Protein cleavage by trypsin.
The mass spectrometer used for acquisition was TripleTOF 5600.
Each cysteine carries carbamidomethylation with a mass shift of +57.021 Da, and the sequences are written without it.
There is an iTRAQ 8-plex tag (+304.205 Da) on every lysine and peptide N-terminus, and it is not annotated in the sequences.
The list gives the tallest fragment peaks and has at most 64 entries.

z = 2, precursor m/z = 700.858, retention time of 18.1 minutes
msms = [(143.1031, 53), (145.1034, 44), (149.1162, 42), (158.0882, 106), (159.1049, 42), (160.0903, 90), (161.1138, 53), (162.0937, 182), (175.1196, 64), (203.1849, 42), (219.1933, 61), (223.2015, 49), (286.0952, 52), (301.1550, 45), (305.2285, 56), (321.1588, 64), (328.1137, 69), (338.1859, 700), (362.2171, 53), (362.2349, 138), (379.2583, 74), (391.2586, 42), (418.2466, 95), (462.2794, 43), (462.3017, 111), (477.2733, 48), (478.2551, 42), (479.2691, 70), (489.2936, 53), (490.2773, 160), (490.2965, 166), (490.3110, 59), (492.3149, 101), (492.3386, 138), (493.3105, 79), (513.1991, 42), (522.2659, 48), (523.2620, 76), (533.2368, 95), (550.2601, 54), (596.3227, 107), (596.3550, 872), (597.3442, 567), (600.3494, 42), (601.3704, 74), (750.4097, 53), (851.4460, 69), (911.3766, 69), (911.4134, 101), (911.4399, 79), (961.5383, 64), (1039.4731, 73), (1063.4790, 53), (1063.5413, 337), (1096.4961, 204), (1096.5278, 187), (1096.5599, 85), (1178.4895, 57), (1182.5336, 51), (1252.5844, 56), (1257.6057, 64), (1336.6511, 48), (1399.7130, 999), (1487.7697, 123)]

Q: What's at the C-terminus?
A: R, arginine.

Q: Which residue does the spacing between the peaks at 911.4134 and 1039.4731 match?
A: The spacing comes out at 128.0597. That corresponds to glutamine (Q), residue mass 128.0586.

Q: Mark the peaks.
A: y1 +R at 175.1196, y2 +Y at 338.1859, y4 +PD at 550.2601, y7 +PYT at 911.4134, y8 +Q at 1039.4731, b1 +G at 362.2349, b2 +Q at 490.2965, b4 +PY at 750.4097, b5 +T at 851.4460, b7 +PD at 1063.5413, y2-NH3 at 321.1588, y4-NH3 at 533.2368, a2 at 462.3017

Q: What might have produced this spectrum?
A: GQPYTPDYR, probability 0.99